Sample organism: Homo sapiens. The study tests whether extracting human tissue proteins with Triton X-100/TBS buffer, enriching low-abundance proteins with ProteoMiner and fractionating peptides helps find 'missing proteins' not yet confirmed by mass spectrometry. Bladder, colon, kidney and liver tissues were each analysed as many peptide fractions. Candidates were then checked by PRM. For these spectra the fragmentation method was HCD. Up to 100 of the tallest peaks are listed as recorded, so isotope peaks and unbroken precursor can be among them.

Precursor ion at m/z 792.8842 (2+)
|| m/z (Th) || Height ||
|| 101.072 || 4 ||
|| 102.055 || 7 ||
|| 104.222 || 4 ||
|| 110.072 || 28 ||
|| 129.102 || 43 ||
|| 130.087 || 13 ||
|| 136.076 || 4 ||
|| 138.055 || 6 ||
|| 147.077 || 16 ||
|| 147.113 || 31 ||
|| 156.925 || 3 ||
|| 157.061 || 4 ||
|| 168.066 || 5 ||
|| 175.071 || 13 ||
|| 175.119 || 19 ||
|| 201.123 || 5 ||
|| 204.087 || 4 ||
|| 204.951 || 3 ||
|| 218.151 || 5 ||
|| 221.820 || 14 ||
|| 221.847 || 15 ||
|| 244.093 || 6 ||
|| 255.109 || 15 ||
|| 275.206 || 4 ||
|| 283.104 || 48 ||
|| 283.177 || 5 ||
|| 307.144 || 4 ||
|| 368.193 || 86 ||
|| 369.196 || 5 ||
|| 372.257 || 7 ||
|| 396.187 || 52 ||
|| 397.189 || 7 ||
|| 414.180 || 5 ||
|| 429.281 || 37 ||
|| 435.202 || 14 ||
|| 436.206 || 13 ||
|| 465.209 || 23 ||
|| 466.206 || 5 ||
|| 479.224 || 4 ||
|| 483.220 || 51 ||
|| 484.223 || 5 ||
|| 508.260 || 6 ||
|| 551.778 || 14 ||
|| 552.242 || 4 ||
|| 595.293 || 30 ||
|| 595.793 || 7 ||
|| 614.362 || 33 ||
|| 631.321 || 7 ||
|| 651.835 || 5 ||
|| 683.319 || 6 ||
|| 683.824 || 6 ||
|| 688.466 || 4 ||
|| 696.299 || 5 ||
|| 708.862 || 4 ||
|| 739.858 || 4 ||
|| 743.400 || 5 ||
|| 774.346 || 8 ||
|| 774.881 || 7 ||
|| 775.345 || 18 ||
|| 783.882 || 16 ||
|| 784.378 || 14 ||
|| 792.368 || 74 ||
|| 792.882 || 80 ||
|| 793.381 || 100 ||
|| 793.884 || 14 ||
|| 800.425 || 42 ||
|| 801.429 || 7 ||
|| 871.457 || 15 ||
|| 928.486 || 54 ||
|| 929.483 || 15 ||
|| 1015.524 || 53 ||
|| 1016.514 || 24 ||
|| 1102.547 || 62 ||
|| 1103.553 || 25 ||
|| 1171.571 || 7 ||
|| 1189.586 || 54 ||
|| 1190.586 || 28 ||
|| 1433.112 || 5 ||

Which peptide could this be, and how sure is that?
(pyro)-QGGGLSSSGAGEGQGPKK (confidence 99%)

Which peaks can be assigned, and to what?
101.07  imm(Q)
102.06  imm(E)
129.10  y1-H2O
130.09  y1-NH3
147.08  internal SS-CO
147.11  y1
157.06  internal SS-H2O
175.07  internal SS
201.12  internal LS
244.09  internal GEG
255.11  a4
275.21  y2
283.10  b4
283.18  internal GPK
368.19  a5
369.20  a5 iso1
372.26  y3
396.19  b5
397.19  b5 iso1
429.28  y4
465.21  b6-H2O
483.22  b6
484.22  b6 iso1
508.26  y11 2+
551.78  y12 2+
552.24  b7-H2O
595.29  y13 2+
595.79  y13 2+ iso1
614.36  y6
651.84  y14 2+
696.30  b9-H2O
708.86  y16 2+
743.40  y7
783.88  prec-H2O 2+
784.38  prec-H2O 2+ iso1
792.88  prec 2+
793.38  prec 2+ iso1
793.88  prec 2+ iso2
800.43  y8
801.43  y8 iso1
871.46  y9
928.49  y10
929.48  y10 iso1
1015.52  y11
1102.55  y12
1103.55  y12 iso1
1171.57  y13-H2O
1189.59  y13
1190.59  y13 iso1

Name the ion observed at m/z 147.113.
m/z 147.113: y1, the last residue (K), charge 1+.